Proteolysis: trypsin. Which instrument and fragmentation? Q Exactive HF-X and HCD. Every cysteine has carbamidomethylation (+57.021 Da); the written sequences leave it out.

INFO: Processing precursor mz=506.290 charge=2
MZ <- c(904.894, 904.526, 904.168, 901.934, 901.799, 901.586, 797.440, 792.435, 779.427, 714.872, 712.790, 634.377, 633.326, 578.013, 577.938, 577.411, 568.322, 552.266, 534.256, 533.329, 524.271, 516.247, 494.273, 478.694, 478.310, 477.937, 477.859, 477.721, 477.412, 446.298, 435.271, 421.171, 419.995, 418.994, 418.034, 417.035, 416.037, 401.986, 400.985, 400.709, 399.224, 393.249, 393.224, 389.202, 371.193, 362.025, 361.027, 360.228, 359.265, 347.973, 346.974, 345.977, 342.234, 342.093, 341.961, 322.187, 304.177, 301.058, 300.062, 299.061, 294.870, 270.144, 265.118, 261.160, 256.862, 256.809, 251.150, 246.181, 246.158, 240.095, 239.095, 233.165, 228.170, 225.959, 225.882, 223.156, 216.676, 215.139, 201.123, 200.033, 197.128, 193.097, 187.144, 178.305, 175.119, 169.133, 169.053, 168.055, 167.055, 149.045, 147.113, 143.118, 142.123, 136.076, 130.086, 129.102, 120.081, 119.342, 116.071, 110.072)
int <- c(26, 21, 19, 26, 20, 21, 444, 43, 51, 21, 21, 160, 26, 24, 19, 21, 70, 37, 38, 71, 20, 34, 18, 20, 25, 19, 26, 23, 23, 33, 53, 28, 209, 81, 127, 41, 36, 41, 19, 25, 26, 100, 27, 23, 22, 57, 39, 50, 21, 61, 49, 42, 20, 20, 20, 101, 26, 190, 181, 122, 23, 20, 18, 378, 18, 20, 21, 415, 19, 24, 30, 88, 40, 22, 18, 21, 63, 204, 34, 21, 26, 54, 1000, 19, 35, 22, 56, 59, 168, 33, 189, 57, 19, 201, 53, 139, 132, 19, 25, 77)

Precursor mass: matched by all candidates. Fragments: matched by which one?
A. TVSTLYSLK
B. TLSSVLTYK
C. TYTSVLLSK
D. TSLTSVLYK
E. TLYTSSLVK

Answer: E (TLYTSSLVK). Matched ions (b and y): 3 for A, 5 for B, 3 for C, 1 for D and 9 for E.

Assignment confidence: near certain
Peaks accounted for:
| m/z | ion |
|---|---|
| 147.113 | y1 |
| 246.181 | y2 |
| 359.265 | y3 |
| 446.298 | y4 |
| 533.329 | y5 |
| 634.377 | y6 |
| 797.440 | y7 |
| 399.224 | y7^2+ |
| 215.139 | b2 |
| 129.102 | y1-18 |
| 130.086 | y1-17 |
| 228.170 | y2-18 |
| 779.427 | y7-18 |
| 197.128 | b2-18 |
| 187.144 | a2 |
| 201.123 | internal-SL |
| 265.118 | internal-YT |
| 389.202 | internal-TSSL |
| 136.076 | imm. Y |